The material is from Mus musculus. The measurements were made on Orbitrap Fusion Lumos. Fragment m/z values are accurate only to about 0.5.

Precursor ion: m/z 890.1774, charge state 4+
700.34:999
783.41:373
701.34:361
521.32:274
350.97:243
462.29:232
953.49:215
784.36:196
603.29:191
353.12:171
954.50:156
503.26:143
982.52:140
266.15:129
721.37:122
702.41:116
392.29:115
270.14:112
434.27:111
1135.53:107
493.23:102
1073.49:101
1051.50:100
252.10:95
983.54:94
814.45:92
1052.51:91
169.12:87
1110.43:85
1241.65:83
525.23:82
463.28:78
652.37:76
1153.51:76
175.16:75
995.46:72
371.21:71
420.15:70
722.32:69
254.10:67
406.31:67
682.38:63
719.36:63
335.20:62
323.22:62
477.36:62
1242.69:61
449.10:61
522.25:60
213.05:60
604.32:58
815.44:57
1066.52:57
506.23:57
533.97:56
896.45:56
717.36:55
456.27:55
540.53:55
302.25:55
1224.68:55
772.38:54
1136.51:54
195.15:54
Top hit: no reliable match